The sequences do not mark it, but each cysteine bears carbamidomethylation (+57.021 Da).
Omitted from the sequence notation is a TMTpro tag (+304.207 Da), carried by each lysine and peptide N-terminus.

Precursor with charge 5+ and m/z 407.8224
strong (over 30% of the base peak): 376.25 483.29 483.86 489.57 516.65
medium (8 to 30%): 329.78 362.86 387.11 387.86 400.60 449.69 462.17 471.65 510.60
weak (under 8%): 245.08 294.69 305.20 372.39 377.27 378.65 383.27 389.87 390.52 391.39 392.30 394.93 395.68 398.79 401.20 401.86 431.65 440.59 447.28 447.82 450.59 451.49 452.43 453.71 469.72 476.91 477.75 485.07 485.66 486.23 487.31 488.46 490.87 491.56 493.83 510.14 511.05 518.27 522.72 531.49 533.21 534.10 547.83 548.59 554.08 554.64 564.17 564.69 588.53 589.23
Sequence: ALVTTHHLM(ox)VHGNER - 75%; anything else - 25%
Neutral mass: 2034.076 Da
Assigned peaks: {"376.25": "b1", "377.27": "b1 isotope", "449.69": "y11+++", "483.29": "y12+++", "489.57": "b2", "516.65": "y13+++", "588.53": "b3"}

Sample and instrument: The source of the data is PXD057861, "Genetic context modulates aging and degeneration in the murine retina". Sample source (organism): Mus musculus. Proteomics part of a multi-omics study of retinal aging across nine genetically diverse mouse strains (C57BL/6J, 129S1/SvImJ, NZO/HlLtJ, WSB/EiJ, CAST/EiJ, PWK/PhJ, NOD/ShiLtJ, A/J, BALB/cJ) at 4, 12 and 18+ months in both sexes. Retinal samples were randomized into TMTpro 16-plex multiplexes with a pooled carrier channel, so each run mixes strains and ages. Sample conditions: material: retina; mixed conditions: nine mouse strains at 4, 12 and 18 months, both sexes, plus pooled carrier channel. Proteolysis: trypsin. Peptides were fragmented with CID and the spectra were recorded on Orbitrap Eclipse. The fragment scans are low resolution (about ±0.5 m/z).